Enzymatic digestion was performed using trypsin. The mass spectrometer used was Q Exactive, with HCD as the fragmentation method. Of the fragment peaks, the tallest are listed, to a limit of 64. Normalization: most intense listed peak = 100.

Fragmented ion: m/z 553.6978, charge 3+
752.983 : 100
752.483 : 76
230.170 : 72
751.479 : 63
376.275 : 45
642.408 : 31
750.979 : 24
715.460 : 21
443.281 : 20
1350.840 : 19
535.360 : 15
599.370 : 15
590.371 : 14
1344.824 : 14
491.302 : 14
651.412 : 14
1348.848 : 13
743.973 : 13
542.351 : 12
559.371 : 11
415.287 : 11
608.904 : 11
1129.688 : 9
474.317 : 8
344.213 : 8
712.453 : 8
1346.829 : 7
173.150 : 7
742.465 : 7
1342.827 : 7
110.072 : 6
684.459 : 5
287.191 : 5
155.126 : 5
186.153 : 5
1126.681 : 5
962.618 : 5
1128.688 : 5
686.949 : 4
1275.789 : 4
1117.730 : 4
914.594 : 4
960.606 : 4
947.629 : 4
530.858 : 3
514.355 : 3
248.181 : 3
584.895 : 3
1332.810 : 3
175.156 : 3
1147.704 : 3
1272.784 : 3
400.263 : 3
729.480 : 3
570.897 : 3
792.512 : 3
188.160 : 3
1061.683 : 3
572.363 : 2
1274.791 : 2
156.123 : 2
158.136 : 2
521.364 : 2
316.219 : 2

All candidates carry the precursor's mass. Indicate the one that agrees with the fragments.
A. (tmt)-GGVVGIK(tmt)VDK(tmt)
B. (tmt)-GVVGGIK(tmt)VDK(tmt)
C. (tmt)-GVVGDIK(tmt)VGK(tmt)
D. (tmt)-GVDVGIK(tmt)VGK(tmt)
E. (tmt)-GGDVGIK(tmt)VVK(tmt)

A; (tmt)-GGVVGIK(tmt)VDK(tmt). b and y ion matches: 19 for A, 16 for B, 7 for C, 4 for D and 5 for E.

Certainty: near certain, 99%
Ion assignments:
ion	m/z
intact tag	230.17
b1	287.19
a2	316.22
b2	344.21
y1	376.28
a3	415.29
b3	443.28
y4(2+)	474.32
y2	491.30
a4	514.36
y5(2+)	530.86
b7(2+)	535.36
b4	542.35
y6(2+)	559.37
y3-18	572.36
b8(2+)	584.90
y3	590.37
b5	599.37
y7(2+)	608.90
b9(2+)	642.41
a6	684.46
y9(2+)	686.95
b6	712.45
y4	947.63
y6	1117.73